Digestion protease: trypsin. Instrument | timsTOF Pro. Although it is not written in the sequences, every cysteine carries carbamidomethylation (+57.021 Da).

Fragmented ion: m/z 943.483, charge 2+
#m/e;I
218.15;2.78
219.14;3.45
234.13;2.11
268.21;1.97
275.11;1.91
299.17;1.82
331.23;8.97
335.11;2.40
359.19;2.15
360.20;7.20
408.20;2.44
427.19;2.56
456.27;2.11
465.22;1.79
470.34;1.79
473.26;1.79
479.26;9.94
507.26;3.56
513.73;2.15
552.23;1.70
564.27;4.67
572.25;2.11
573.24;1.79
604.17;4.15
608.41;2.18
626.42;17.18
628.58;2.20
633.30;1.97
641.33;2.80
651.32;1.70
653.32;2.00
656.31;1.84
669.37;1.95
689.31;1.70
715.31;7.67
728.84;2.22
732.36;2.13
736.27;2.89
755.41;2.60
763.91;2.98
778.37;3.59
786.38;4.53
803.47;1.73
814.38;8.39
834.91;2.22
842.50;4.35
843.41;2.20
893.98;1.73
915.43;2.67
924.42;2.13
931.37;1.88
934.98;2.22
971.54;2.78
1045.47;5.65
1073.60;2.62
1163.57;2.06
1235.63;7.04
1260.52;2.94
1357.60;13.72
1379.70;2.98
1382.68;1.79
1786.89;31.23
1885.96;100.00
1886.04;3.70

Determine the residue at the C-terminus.
That is lysine (K).

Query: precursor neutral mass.
In daltons, 1884.951, from (m/z − 1.00728) × 2.

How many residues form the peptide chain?
Its length is 17 residues.

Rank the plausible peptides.
VPYFGSYTETDPVVIAK
Est. probability: 0.99

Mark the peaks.
1885.96 precursor, 1786.89 y16, 626.42 y6, 1357.60 b12, 331.23 y3, 814.38 b7, 715.31 PYFGSY internal, 360.20 b3, 1235.63 y11, 564.27 b5, 786.38 a7, 842.50 y8, 507.26 b4, 1379.70 y13, 1260.52 b11, 218.15 y2, 971.54 y9, 915.43 b8, 934.98 precursor-NH3^2, 633.30 b6-H2O, 465.22 PYFG internal, 651.32 b6

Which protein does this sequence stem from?
Signal recognition particle subunit SRP54 (srp54, P21565), residues 157 to 173.

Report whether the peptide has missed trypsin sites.
No site was missed.

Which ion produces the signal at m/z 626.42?
m/z 626.42 is labelled y6, which refers to the last 6 residues (PVVIAK), charge 1+.

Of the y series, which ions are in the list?
y2, y3, y6, y8, y9, y11, y13 and y16.